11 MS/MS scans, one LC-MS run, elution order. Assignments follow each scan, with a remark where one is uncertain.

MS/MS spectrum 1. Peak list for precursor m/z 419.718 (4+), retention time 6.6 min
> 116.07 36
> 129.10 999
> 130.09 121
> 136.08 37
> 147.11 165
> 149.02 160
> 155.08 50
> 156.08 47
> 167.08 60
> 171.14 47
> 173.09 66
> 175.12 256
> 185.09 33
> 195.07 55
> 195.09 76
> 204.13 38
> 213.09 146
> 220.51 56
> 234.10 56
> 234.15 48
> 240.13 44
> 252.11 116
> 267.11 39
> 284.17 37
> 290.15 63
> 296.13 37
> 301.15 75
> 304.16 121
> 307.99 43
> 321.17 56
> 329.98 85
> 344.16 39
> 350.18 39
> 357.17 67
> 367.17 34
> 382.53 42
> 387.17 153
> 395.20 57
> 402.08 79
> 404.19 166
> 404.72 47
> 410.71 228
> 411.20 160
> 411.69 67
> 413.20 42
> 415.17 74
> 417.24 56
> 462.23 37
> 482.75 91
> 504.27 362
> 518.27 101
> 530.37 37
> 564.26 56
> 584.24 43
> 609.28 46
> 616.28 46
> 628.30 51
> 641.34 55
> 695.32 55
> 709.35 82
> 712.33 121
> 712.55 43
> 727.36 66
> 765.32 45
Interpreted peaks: y1 +R at 175.12, y2 +E at 304.16, y3 +L at 417.24, y4 +S at 504.27, y5 +H at 641.34, y5++ at 321.17, b7++ at 350.18, b9++ +HQ at 482.75, b10++ +A at 518.27
Assignment: GRGSRGQHQAHSLER
Est. probability: 0.99
Modified residues: none; Elemental formula: C66H110N30O22; Theoretical neutral mass: 1674.8411 Da; Residues whose order the peaks leave open: G1-Q7, H8-Q9

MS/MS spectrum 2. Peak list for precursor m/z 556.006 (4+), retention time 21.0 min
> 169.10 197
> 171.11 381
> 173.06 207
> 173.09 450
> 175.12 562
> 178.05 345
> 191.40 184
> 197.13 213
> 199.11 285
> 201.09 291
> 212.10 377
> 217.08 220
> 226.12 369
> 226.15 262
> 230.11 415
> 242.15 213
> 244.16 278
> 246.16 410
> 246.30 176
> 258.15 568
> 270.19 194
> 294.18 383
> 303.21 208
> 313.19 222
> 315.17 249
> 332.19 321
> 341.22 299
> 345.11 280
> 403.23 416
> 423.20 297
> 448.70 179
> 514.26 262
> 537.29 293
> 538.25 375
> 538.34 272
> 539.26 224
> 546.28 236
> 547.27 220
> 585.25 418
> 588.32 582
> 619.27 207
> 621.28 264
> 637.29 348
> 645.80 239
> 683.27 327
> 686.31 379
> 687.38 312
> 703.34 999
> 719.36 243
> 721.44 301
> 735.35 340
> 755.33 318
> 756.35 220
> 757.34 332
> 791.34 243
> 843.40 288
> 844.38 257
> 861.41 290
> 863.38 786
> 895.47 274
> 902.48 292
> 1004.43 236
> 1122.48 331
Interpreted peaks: y3 +GQK at 332.19, y4 +A at 403.23, y6 +GQ at 588.32, y7 +D at 703.34, y8 +C(+57.02) at 863.38, b5 at 585.25, b6 +T at 686.31, b7 +A at 757.34, b8 +S at 844.38, y2-NH3 at 258.15, y3-NH3 at 315.17, y5-NH3 at 514.26, b2-H2O at 226.12, b12-H2O++ at 621.28, a3 at 313.19
Assignment: KDPEDTASKAESVC(+57.02)DGQAGQK
Est. probability: 0.90
Modified residues: carbamidomethylation on C14; Elemental formula: C88H145N27O38S; Theoretical neutral mass: 2219.9965 Da; Residues whose order the peaks leave open: K1-D5, K9-V13, G16-Q17, G19-K21

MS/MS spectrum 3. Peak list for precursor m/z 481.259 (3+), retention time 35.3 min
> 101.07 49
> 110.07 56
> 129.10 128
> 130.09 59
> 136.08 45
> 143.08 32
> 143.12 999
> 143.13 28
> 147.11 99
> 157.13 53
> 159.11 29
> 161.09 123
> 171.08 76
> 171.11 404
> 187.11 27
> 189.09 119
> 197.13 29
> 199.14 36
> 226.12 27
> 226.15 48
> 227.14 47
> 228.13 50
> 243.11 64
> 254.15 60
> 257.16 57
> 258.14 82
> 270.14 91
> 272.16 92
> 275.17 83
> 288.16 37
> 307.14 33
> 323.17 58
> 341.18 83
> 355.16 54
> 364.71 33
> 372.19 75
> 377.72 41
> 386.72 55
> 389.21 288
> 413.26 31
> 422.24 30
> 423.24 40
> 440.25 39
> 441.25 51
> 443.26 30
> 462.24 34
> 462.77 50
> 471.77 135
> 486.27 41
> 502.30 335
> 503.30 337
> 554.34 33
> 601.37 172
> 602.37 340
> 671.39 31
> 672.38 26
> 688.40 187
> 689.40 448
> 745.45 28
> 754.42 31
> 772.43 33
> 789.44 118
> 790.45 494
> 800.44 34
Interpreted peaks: y1 +K at 147.11, y3 +QN at 389.21, y4 +L at 502.30, y1-H2O at 129.10, y1-NH3 at 130.09, y3-NH3 at 372.19, b4-H2O at 423.24, a2 at 157.13, Q immonium at 101.07
Assignment: ALQQLQEELQNK
Est. probability: 0.65
Also possible: ALQQLQEELNQK [0.25]

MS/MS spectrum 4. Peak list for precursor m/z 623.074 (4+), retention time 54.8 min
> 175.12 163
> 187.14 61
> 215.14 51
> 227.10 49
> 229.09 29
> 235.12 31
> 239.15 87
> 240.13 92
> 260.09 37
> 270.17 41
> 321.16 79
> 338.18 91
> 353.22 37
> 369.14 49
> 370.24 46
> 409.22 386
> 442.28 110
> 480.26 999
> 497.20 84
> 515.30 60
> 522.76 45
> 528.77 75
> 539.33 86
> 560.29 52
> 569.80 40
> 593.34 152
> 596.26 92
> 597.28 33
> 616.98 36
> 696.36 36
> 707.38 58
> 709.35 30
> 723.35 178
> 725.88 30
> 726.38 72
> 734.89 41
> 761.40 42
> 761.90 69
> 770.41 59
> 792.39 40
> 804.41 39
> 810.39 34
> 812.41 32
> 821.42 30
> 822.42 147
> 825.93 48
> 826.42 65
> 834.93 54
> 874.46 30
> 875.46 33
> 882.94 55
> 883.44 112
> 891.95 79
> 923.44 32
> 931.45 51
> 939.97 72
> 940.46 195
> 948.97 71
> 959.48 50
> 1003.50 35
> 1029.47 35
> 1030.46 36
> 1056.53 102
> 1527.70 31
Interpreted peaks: y1 +R at 175.12, y2 +Y at 338.18, y3 +A at 409.22, y4 +A at 480.26, y5 +L at 593.34, y6 +N at 707.38, y7 +N at 821.42, y15++ at 874.46, b3 +QKL at 370.24, b12++ at 734.89, b13++ +A at 770.41, b14++ +E at 834.93, b15++ +N at 891.95, b16++ +N at 948.97, y2-NH3 at 321.16, y9-H2O at 1003.50, b2-H2O at 239.15, b2-NH3 at 240.13, b3-NH3 at 353.22, b12-H2O++ at 725.88, b12-NH3++ at 726.38, b13-H2O++ at 761.40, b13-NH3++ at 761.90, b14-H2O++ at 825.93, b14-NH3++ at 826.42, b15-H2O++ at 882.94, b15-NH3++ at 883.44, b16-H2O++ at 939.97, b16-NH3++ at 940.46, internal NN at 229.09
Assignment: QKLQDETNLRLEAENNLAAYR
Est. probability: 0.99
Modified residues: none; Elemental formula: C105H173N33O37; Theoretical neutral mass: 2488.2670 Da; Residues whose order the peaks leave open: Q1-L3, Q4-E6, T7-E12

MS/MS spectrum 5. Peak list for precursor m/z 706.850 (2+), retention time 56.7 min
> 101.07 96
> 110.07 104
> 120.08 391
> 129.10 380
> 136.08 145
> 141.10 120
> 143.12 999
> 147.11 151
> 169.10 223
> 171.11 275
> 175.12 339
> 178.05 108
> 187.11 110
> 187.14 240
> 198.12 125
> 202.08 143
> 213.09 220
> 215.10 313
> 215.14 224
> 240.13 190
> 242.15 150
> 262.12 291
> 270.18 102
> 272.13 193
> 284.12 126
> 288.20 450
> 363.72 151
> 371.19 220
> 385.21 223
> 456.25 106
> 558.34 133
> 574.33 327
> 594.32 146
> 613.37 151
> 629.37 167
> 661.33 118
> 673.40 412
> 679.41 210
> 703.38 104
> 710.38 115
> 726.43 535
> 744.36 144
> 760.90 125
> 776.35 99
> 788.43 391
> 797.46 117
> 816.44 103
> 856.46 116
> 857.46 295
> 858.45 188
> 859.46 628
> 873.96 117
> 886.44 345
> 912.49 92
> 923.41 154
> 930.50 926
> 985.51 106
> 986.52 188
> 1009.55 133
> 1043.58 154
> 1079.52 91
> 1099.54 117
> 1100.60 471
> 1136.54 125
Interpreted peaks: y1 +R at 175.12, y2 +L at 288.20, y5 +AAQ at 558.34, y6 +A at 629.37, b2 +AP at 169.10, b3 +A at 240.13, a2 at 141.10, Q immonium at 101.07
Assignment: APAC(+57.02)SPEAAAAQLR
Est. probability: 0.90
Modified residues: carbamidomethylation on C4; Elemental formula: C58H97N19O20S; Theoretical neutral mass: 1411.6878 Da; Residues whose order the peaks leave open: A1-P2, C4-A8, A10-Q12

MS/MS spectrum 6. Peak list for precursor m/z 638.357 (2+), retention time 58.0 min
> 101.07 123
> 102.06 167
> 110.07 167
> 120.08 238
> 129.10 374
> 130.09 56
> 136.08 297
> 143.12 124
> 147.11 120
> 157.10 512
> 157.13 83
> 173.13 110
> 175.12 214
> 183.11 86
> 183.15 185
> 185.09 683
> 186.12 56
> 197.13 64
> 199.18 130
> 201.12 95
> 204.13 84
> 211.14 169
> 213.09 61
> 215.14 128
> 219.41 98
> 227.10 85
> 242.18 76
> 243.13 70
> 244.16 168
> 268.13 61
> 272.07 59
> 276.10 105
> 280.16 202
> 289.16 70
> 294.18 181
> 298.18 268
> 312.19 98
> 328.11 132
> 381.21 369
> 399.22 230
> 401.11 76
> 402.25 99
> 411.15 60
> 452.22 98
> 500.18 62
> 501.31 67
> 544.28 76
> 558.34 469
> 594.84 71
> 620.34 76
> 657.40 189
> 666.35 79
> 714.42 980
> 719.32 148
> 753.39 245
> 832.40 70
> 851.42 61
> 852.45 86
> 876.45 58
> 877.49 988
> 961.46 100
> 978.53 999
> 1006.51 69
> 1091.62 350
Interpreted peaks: y1 +R at 175.12, y2 +N at 289.16, y3 +L at 402.25, y4 +V at 501.31, y5 +G at 558.34, y6 +V at 657.40, y7 +G at 714.42, y8 +Y at 877.49, y9 +T at 978.53, y10 +L at 1091.62, y11++ +P at 594.84, b2 +SP at 185.09, b3 +L at 298.18, b4 +T at 399.22, b3-H2O at 280.16, b4-H2O at 381.21, b5-H2O at 544.28, a2 at 157.10, internal PL-CO at 183.15, internal LT-H2O at 197.13, internal PL at 211.14, internal LT at 215.14, internal PLT-H2O at 294.18, internal PLT at 312.19, Y immonium at 136.08
Assignment: SPLTYGVGVLNR
Est. probability: 0.99
Modified residues: none; Elemental formula: C57H94N16O17; Theoretical neutral mass: 1274.6983 Da; Residues whose order the peaks leave open: none

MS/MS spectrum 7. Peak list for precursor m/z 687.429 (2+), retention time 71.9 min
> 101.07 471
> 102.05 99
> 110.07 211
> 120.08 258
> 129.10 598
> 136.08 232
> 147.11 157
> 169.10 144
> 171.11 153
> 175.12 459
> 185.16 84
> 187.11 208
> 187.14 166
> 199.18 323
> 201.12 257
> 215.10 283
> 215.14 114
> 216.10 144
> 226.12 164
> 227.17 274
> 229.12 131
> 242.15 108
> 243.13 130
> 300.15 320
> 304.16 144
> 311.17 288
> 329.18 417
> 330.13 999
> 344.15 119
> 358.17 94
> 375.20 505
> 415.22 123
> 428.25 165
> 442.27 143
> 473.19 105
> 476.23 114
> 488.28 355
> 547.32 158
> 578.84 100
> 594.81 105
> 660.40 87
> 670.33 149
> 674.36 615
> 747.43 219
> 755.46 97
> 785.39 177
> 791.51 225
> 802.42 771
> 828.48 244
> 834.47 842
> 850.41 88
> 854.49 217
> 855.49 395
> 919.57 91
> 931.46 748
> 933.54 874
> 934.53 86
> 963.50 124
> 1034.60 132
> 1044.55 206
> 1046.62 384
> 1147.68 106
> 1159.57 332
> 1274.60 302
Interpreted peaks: y1 +K at 147.11, y7 at 791.51, y9 +GA at 919.57, y10 +D at 1034.60, y11 +L at 1147.68, b2 +LL at 227.17, y1-H2O at 129.10, a2 at 199.18, H immonium at 110.07
Assignment: LLLDGAPLIAIHK
Est. probability: 0.90
Modified residues: none; Elemental formula: C65H112N16O16; Theoretical neutral mass: 1372.8442 Da; Residues whose order the peaks leave open: G5-A6, P7-H12

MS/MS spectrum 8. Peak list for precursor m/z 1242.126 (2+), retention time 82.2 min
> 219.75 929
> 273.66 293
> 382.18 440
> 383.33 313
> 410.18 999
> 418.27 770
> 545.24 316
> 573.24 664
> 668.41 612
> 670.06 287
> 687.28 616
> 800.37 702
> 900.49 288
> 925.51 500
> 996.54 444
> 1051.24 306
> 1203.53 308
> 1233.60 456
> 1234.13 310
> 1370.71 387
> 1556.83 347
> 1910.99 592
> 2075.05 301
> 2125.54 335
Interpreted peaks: y4 at 418.27, y6 +HL at 668.41, y8 +EQ at 925.51, y9 +A at 996.54, y17 at 1910.99, b4 at 410.18, b5 +Y at 573.24, b6 +N at 687.28, b7 +L at 800.37, a4 at 382.18, parent-NH3++ at 1233.60
Assignment: SNAHYNLQNAFNLAEQHLGLTK
Est. probability: 0.90
Modified residues: none; Elemental formula: C109H167N33O34; Theoretical neutral mass: 2482.2353 Da; Residues whose order the peaks leave open: S1-H4, Q8-L13, E15-Q16, H17-L18, G19-K22

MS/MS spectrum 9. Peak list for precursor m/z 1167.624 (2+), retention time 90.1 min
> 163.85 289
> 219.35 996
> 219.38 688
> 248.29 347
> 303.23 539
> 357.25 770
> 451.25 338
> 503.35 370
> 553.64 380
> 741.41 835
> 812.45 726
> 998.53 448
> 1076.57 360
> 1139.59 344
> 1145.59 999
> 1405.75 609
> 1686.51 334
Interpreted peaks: y3 +PLK at 357.25, y7 at 741.41, y8 +A at 812.45, y9 +W at 998.53, y10 +F at 1145.59, y12 +FI at 1405.75
Assignment: ESKKEDLVFIFWAPESAPLK
Est. probability: 0.90
Modified residues: none; Elemental formula: C111H168N24O31; Theoretical neutral mass: 2333.2307 Da; Residues whose order the peaks leave open: E1-V8, F9-I10, P14-A17, P18-K20

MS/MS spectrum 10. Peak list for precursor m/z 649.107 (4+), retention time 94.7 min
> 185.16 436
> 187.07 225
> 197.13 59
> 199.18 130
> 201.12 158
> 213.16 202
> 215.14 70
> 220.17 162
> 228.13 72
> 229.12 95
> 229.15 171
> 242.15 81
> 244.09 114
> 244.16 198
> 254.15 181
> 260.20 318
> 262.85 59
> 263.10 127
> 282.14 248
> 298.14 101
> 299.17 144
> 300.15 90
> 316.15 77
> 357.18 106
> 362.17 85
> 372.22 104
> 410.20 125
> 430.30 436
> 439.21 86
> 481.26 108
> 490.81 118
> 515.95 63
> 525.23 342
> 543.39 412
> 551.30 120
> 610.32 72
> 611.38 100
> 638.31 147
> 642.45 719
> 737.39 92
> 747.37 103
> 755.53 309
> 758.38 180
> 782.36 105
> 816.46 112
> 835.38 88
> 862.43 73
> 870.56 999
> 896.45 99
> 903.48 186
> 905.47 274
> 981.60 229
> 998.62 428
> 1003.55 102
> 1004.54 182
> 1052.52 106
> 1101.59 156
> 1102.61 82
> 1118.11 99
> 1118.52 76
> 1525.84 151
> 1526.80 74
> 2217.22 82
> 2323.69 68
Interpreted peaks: y7 at 816.46, y8 +S at 903.48, y9 +T at 1004.54, y10 +P at 1101.59, y10++ at 551.30, y14 at 1525.84, y16++ +FH at 905.47, y18++ +PV at 1003.55, b2 +LV at 213.16, a2 at 185.16
Assignment: LVFDIPVFHPLVDPTSGELDVKR
Est. probability: 0.90
Modified residues: none; Elemental formula: C121H189N29O34; Theoretical neutral mass: 2592.3952 Da; Residues whose order the peaks leave open: L1-V2, F3-I5, P6-V7, F8-H9, P10-D13, G17-R23
Likely interfering peptide: EGLQDIVIGIIK/2 at m/z 649.39, with b2 at 187.07, y2 at 260.20, b3 at 300.15, y4 at 430.30, y5 at 543.39, y6 at 642.45, y8 at 870.56, y9 at 998.62

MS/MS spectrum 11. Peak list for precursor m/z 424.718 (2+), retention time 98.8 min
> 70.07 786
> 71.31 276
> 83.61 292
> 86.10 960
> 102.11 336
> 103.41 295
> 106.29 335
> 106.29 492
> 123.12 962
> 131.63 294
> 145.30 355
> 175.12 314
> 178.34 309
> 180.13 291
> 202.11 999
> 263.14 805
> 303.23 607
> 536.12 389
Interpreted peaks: y1 +R at 175.12, b2 +VY at 263.14, P immonium at 70.07
Assignment: VYPANER
Est. probability: 0.85
Modified residues: none; Elemental formula: C37H57N11O12; Theoretical neutral mass: 847.4188 Da; Residues whose order the peaks leave open: V1-Y2, P3-E6

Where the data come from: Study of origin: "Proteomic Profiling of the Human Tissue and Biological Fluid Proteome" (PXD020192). Organism: Homo sapiens. Enzymatic digestion was performed using trypsin. Spectra from Q Exactive HF, fragmentation method HCD.